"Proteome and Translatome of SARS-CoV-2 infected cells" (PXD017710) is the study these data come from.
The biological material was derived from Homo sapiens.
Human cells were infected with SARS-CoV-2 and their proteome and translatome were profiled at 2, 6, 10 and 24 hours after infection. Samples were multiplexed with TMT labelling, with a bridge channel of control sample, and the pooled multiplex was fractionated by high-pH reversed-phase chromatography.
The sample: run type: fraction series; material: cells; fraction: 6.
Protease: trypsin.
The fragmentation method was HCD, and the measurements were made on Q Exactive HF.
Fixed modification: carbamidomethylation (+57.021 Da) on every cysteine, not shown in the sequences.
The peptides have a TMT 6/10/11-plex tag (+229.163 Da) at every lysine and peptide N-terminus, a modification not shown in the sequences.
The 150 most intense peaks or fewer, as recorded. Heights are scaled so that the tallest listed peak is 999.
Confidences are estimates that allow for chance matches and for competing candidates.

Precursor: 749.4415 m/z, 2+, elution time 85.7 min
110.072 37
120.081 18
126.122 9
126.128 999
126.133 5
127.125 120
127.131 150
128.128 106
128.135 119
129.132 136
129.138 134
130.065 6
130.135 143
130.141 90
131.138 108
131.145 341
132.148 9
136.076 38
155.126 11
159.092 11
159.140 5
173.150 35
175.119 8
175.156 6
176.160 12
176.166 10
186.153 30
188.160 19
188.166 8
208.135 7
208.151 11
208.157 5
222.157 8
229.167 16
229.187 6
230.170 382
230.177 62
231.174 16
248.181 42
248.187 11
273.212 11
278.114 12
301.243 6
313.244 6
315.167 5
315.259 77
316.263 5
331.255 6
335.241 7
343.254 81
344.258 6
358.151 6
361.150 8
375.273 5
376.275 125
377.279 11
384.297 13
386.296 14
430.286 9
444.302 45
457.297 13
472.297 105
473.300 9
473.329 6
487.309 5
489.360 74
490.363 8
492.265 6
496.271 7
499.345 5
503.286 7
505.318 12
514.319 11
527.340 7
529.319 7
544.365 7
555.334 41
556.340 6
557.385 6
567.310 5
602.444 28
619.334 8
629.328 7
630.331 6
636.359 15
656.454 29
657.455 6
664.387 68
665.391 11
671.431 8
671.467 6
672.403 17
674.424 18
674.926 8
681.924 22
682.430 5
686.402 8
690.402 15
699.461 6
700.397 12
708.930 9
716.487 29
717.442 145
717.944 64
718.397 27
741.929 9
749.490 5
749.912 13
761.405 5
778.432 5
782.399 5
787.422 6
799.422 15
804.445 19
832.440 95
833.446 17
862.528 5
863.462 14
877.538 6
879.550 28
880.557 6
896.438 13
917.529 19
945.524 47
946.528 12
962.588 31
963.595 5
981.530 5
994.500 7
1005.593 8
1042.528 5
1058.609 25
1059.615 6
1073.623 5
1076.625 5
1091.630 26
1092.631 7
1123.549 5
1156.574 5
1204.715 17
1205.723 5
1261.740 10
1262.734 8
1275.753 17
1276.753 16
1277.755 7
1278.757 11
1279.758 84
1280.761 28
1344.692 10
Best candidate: LEM(+15.99)YNILK (very high)
Modifications: oxidation on M3 | Chemical formula: C63[13C]8H118N12[15N]2O18S | Error: +0.4 ppm | Bond coverage: 7 of 7 | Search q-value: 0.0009 | From protein: Threonine--tRNA ligase 1, cytoplasmic (TARS1, P26639) | Protein positions: 58-65 | Taxon: Homo sapiens | Stretches of unproven order: none
Identified fragments: 376.275 y1 +K; 489.360 y2 +L; 602.444 y3 +I; 716.487 y4 +N; 879.550 y5 +Y; 343.254 b1 +L; 472.297 b2 +E; 619.334 b3 +M(+15.99); 782.399 b4 +Y; 896.438 b5 +N; 699.461 y4-NH3; 862.528 y5-NH3; 962.588 y6-CH4SO; 1091.630 y7-CH4SO; 555.334 b3-CH4SO; 718.397 b4-CH4SO; 832.440 b5-CH4SO; 945.524 b6-CH4SO; 1058.609 b7-CH4SO; 315.259 a1; 444.302 a2; 717.442 precursor-CH4SO++; 136.076 imm Y; 230.170 whole tag; 126.122 reporter ion; 126.128 reporter ion; 126.133 reporter ion; 127.125 reporter ion; 127.131 reporter ion; 128.128 reporter ion; 128.135 reporter ion; 129.132 reporter ion; 129.138 reporter ion; 130.135 reporter ion; 130.141 reporter ion; 131.138 reporter ion; 131.145 reporter ion; 132.148 reporter ion isotope; 231.174 whole tag isotope; 316.263 a1 isotope; 344.258 b1 isotope; 377.279 y1 isotope; 473.300 b2 isotope; 490.363 y2 isotope; 556.340 b3-CH4SO isotope; 717.944 precursor-CH4SO++ isotope; 833.446 b5-CH4SO isotope; 880.557 y5 isotope; 946.528 b6-CH4SO isotope; 963.595 y6-CH4SO isotope; 1059.615 b7-CH4SO isotope; 1092.631 y7-CH4SO isotope